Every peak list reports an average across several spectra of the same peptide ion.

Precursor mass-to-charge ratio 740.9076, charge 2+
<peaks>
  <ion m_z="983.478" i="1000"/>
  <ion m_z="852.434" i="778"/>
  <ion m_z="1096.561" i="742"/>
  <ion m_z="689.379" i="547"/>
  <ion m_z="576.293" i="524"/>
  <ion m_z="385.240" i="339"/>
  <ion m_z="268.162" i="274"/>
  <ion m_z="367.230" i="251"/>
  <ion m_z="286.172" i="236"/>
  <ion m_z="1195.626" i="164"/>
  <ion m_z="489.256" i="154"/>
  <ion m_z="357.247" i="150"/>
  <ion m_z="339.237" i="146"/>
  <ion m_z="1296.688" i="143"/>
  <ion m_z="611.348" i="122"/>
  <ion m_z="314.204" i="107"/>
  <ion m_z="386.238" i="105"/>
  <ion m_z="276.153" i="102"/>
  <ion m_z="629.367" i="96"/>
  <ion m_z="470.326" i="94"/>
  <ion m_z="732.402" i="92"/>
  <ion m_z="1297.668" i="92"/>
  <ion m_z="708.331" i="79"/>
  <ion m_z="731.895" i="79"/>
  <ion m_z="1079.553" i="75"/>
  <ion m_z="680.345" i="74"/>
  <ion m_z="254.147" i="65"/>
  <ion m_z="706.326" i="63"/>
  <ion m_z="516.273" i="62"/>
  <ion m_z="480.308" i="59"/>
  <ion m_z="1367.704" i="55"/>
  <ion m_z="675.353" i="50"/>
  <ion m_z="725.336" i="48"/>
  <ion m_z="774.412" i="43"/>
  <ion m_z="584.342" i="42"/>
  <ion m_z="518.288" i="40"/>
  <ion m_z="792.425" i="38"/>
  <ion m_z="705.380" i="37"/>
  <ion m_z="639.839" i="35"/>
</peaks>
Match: IATVLMYLSNVEK (near certain)
Chemical formula: C67H113N15O20S
Calculated monoisotopic mass: 1479.8007 Da
Backbone bonds with an ion: 10 of 12
Order taken from the database: N10-V11, E12-K13
Peaks accounted for: y2 (276.153), y4 (489.256), y5 (576.293), y6 (689.379), y7 (852.434), y8 (983.478), y9 (1096.561), y10 (1195.626), y11 (1296.688), y12 (1367.704), b3 (286.172), b4 (385.240), b6 (629.367), b7 (792.425), y9-NH3 (1079.553), y11-H2O++ (639.839), y12-H2O++ (675.353), b3-H2O (268.162), b4-H2O (367.230), b5-H2O (480.308), b6-H2O (611.348), b7-H2O (774.412), a4 (357.247), p-H2O++ (731.895), p-NH3++ (732.402), int. TVL (314.204), b4 13C (386.238)

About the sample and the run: organism=Zea mays. Fragmentation technique: CID.